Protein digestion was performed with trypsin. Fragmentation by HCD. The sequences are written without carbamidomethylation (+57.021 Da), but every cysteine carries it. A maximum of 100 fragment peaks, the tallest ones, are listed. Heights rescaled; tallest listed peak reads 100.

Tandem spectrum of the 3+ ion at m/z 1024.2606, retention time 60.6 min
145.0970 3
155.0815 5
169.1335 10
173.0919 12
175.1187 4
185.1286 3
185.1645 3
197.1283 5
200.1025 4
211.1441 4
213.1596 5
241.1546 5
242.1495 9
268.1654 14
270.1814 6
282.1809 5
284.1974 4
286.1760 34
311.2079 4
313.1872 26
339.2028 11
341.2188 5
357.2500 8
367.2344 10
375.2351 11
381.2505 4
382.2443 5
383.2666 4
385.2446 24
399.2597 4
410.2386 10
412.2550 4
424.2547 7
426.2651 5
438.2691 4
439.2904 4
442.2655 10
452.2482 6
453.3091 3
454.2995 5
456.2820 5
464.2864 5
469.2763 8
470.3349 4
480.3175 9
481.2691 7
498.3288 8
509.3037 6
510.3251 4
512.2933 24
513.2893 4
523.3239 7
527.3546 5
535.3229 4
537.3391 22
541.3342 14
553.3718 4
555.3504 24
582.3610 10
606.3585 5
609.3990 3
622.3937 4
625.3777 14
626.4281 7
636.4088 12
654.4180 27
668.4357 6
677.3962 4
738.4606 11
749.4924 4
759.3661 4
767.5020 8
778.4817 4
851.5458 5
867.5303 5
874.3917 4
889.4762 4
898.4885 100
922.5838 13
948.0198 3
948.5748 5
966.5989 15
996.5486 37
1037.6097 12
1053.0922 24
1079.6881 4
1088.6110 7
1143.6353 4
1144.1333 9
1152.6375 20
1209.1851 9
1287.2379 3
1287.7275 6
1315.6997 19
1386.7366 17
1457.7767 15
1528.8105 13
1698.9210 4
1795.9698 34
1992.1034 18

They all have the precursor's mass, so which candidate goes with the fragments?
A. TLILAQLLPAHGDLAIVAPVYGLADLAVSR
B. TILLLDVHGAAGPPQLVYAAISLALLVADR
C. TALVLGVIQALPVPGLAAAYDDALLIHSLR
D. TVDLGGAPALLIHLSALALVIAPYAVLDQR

Answer: C
Matched b and y ions: 1 for A, 1 for B, 31 for C and 1 for D.

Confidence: high, 99%
Assignments: 145.0970 is a(2), 155.0815 is b(2)-H2O, 169.1335 is int PV-CO, 173.0919 is b(2), 175.1187 is y(1), 185.1286 is int AL, 185.1645 is int LV-CO, 197.1283 is int PV, 200.1025 is int QA, 211.1441 is int LP, 213.1596 is int LV, 242.1495 is int IQ, 268.1654 is b(3)-H2O, 270.1814 is int VLG, 282.1809 is int ALP, 284.1974 is int ALV, 286.1760 is b(3), 313.1872 is int IQA, 339.2028 is int PGLA, 341.2188 is int VIQ, 357.2500 is a(4), 367.2344 is b(4)-H2O, 375.2351 is y(3), 381.2505 is int ALPV, 383.2666 is int LVLG, 385.2446 is b(4), 410.2386 is int QALP, 412.2550 is int VIQA, 464.2864 is int PVPGL, 470.3349 is a(5), 480.3175 is b(5)-H2O, 498.3288 is b(5), 512.2933 is y(4), 527.3546 is a(6), 535.3229 is int PVPGLA, 537.3391 is b(6)-H2O, 555.3504 is b(6), 625.3777 is y(5), 626.4281 is a(7), 636.4088 is b(7)-H2O, 654.4180 is b(7), 738.4606 is y(6), 749.4924 is b(8)-H2O, 767.5020 is b(8), 851.5458 is y(7), 889.4762 is y(17)-H2O++, 898.4885 is y(17)++, 922.5838 is y(8), 948.0198 is y(18)++, 966.5989 is b(10), 996.5486 is y(19)++, 1037.6097 is y(9), 1053.0922 is y(20)++, 1079.6881 is b(11), 1088.6110 is y(21)++, 1143.6353 is y(22)-H2O++, 1144.1333 is y(22)-NH3++, 1152.6375 is y(10), 1209.1851 is y(23)++, 1315.6997 is y(11), 1386.7366 is y(12), 1457.7767 is y(13), 1528.8105 is y(14), 1698.9210 is y(16), 1795.9698 is y(17), 1992.1034 is y(19)